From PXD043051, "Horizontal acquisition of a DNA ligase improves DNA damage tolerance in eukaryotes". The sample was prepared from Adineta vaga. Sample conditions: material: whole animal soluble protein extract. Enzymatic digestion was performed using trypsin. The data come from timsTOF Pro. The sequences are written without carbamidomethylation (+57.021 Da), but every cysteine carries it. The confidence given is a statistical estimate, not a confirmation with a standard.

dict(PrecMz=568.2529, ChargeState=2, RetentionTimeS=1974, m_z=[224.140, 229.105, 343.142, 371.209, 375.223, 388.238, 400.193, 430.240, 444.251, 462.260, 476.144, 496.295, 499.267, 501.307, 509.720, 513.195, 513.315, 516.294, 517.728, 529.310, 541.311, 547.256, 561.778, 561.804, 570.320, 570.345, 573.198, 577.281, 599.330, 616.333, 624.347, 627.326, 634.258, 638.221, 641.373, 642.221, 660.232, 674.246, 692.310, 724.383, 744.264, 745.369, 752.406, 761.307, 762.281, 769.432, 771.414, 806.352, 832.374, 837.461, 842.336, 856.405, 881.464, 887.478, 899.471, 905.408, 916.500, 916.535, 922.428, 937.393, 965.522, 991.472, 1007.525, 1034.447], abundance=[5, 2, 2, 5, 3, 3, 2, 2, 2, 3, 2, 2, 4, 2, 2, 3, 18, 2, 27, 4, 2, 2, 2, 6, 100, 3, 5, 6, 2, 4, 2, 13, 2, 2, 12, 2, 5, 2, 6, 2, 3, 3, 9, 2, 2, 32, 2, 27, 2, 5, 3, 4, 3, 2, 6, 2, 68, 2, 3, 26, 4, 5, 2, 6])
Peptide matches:
1. TPMNDDSVEK [99%]
Mods: none
Molecular formula: C45H74N12O20S
Calculated monoisotopic mass: 1134.4863 Da
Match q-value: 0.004
Specificity: one end was not made by the enzyme
Order not fixed by the main ion series: V8-K10
Assigned peaks: y3 +VEK (375.223) | y4 +S (462.260) | y5 +D (577.281) | y6 +D (692.310) | y7 +N (806.352) | y8 +M (937.393) | y9 +P (1034.447) | y9²⁺ (517.728) | b6 (674.246) | b8-H2O (842.336) | int(PMN) (343.142) | int(MNDD) (476.144) | int(PMNDD) (573.198) | int(PMNDDS) (660.232)